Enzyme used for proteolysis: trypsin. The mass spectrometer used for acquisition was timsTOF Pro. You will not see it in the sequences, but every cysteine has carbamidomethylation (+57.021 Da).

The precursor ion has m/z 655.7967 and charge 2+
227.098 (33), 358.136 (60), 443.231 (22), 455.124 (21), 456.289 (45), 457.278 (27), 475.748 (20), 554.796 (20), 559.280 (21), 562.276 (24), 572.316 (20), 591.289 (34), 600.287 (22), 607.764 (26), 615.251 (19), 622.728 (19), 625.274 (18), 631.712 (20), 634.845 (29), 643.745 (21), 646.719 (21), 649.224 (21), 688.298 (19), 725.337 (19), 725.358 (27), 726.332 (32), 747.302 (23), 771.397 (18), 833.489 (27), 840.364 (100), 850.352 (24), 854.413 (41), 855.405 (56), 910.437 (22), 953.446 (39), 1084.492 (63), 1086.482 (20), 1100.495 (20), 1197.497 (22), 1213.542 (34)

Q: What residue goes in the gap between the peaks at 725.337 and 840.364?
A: Taking the difference yields 115.027, in agreement with aspartate (D), residue mass 115.027.

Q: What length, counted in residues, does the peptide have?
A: Residue count: 11.

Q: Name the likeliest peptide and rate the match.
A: PEMIDYEGTQK, 99%

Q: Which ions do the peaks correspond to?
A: b2 (227.10); b3 (358.14); y5 (562.28); y6 (725.34); y7 (840.36); y8 (953.45); y9 (1084.49)

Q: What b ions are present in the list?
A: b2 and b3.

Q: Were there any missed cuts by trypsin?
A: No site was missed.